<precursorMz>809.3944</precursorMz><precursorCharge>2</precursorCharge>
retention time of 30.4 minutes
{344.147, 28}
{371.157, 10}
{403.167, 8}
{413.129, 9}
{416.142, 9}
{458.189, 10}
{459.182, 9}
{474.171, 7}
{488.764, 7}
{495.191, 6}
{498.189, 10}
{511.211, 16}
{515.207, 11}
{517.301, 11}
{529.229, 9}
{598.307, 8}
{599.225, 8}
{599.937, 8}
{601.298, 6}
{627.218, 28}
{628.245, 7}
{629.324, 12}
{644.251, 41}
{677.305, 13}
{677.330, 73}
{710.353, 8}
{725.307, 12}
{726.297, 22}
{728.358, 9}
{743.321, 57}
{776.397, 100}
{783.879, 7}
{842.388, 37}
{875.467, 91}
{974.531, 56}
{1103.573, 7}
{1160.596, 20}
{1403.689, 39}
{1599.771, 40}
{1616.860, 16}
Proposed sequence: DVENGEVVVC[Carbamidomethyl]EIQK [firm, 99%]
Theoretical neutral mass: 1616.7716 Da
Intensity explained: 75%
Backbone bonds with an ion: 9 of 13
Peak annotations:
776.397  y(6)
875.467  y(7)
677.330  y(5)
743.321  b(7)
974.531  y(8)
644.251  b(6)
1403.689  y(12)
842.388  b(8)
344.147  b(3)
627.218  b(6)-NH3
726.297  b(7)-NH3
1160.596  y(10)
725.307  b(7)-H2O
515.207  b(5)
517.301  y(4)
458.189  b(4)
498.189  b(5)-NH3
403.167  int(C[Carbamidomethyl]EI)
1103.573  y(9)

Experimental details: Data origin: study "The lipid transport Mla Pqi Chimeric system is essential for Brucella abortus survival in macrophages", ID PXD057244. The sample derives from Brucella abortus. Sample conditions: material: cell lysate; extract: Strep-tag affinity pull-down of MpcA (MagStrep XT beads). Protease for the digest: trypsin. The mass spectrometer used for acquisition was timsTOF Pro.